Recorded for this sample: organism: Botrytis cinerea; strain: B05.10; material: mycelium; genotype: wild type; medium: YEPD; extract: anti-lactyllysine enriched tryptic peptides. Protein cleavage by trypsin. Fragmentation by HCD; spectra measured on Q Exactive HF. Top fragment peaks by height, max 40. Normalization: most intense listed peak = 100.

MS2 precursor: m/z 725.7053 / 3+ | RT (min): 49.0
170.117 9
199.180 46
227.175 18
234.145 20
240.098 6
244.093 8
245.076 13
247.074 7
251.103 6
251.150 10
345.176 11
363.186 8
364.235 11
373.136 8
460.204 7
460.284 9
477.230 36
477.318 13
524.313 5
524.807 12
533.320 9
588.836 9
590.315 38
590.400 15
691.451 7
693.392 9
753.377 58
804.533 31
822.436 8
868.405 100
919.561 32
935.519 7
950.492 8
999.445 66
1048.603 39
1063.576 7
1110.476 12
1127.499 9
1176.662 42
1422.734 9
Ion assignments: 868.405 y7+, 999.445 y8+, 753.377 y6+, 199.180 a2+, 1176.662 b9+, 1048.603 b8+, 590.315 y5+, 477.230 y4+, 919.561 b7+, 804.533 b6+, 234.145 y2+, 227.175 b2+, 590.400 b5+, 477.318 b4+, 245.076 DE internal, 524.807 b8++, 1110.476 y9-NH3+, 345.176 y3-H2O+, 364.235 ILH internal, 251.150 LH internal, 1127.499 y9+, 460.284 b7++, 588.836 b9++, 1422.734 b11+, 373.136 DEQ internal, 244.093 NE internal, 363.186 y3+, 460.204 y4-NH3+, 247.074 MD internal
Candidate: IILHLK[+86.0368]DEQMDYLNESK [high]
Elemental formula: C96H155N23O32S
Precursor error: +0.5 ppm
Share of listed intensity explained: 89%
Bonds covered: 13 of 16
Neutral mass: 2174.094 Da